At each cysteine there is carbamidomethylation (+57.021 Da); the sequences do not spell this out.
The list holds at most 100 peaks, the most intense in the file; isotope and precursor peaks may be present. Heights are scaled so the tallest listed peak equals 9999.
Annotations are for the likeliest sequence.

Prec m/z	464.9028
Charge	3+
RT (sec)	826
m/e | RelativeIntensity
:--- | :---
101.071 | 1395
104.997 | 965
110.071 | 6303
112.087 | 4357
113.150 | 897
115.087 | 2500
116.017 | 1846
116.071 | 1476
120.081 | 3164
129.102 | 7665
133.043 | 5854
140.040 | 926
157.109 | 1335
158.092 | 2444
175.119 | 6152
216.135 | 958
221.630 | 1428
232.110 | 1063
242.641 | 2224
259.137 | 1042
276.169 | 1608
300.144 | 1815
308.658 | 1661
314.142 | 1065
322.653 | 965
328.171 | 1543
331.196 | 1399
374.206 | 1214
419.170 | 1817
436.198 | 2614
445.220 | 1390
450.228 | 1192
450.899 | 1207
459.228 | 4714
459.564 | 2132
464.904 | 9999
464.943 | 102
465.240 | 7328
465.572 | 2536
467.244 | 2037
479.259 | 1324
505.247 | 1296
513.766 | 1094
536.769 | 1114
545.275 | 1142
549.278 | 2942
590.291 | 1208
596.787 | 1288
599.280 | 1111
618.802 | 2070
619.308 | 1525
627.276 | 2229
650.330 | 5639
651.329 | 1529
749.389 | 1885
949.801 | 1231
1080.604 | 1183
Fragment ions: 175.119 (y1 +R), 276.169 (y2 +T), 436.198 (y3 +C), 549.278 (y4 +L), 650.330 (y5 +T), 749.389 (y6 +V), 590.291 (y10 2+), 618.802 (y11 2+ +G), 328.171 (b4), 242.641 (b5 2+ +R), 322.653 (b6 2+ +C), 479.259 (b9 2+ +VTL), 157.109 (y1-H2O), 158.092 (y1-NH3), 259.137 (y2-NH3), 419.170 (y3-NH3), 467.244 (b5-NH3), 627.276 (b6-NH3), 314.142 (b6-NH3 2+), 459.228 (parent-NH3 3+), 464.904 (parent 3+), 112.087 (R-NH3 immonium), 133.043 (C(cam) immonium), 459.564 (parent-NH3 3+ iso1), 465.240 (parent 3+ iso1), 465.572 (parent 3+ iso2), 619.308 (y11 2+ iso1), 651.329 (y5 iso1)
Peptide: RGGGRCVTLCTR [99%]
Elemental formula: C53H97N23O17S2 | Precursor mass error: -0.6 ppm | Share of listed intensity explained: 62% | Residues the ladder does not order: none

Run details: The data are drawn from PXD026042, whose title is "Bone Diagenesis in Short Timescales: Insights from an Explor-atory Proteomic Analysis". Organism(s): Rattus rattus. Recorded for this sample: material: limb bone; extract: acid-insoluble guanidine hydrochloride extract. Protein digestion was performed with trypsin. The measurements were made on Q Exactive HF.